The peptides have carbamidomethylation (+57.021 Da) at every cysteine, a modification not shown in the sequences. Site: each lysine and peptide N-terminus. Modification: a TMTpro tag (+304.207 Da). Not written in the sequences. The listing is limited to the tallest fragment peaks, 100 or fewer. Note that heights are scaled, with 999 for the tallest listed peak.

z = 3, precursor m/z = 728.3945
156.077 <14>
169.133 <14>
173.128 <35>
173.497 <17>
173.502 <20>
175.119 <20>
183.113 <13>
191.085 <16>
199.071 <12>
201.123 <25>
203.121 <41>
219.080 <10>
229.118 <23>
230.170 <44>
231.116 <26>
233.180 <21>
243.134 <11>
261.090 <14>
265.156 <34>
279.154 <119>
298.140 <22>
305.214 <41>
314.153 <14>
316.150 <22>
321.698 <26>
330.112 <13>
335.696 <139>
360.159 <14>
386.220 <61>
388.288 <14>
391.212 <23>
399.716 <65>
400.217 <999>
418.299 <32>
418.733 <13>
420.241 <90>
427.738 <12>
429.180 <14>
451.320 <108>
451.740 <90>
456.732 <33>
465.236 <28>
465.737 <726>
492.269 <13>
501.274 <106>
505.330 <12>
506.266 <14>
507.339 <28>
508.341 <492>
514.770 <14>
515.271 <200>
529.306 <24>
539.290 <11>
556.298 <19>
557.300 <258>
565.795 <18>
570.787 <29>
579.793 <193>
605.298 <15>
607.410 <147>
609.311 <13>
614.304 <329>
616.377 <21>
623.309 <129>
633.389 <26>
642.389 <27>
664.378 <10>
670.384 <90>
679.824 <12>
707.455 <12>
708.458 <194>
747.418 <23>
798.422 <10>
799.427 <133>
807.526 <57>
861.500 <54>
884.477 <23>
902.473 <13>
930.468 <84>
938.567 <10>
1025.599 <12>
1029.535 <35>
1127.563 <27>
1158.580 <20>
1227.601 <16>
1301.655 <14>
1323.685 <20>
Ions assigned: b4^2 at 400.22; b5^2 at 465.74; y2 at 508.34; b8-H2O^2 at 614.30; b2 at 557.30; b6^2 at 515.27; y4 at 708.46; b7^2 at 579.79; y3 at 607.41; b3^2 at 335.70; b4 at 799.43; b8^2 at 623.31; b2^2 at 279.15; y1 at 451.32; b1 at 420.24; b3 at 670.38; b5 at 930.47; y5 at 807.53; int. MV-CO at 203.12; cleaved tag at 305.21; b6 at 1029.54; int. VT-CO at 173.13; b5-H2O^2 at 456.73; b7-H2O^2 at 570.79; a3 at 642.39; int. MV at 231.12; int. VT at 201.12; a2 at 529.31; int. VE at 229.12; b4-H2O^2 at 391.21; int. VES-H2O at 298.14; int. VES at 316.15; b7 at 1158.58; int. SM-CO at 191.09; b8-H2O at 1227.60; int. EMV at 360.16; int. EM at 261.09; b6-H2O^2 at 506.27; int. VT-H2O at 183.11; a5 at 902.47; b9-H2O^2 at 679.82; y7 at 1025.60; int. IE at 243.13; b2-H2O at 539.29; int. SM at 219.08; y6 at 938.57
Peptide: DHIEMVESMVTVGK, probability 0.99
Mods: only the fixed ones
Theoretical neutral mass: 2182.1623 Da
Mass error: -0.3 ppm
Explained intensity: 83%
Cleavages seen: 13 of 13
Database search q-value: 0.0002
Protein match: Adenosine 5'-monophosphoramidase HINT3 (Hint3, Q8K3P7)
Location: 95-108
Taxon: Rattus norvegicus
Observed mass: 2182.162 Da

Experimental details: The sample derives from Rattus norvegicus. Sample conditions: material: whole brain. Peptides were generated by digestion with trypsin. Note that the data were acquired on Orbitrap Fusion with HCD fragmentation.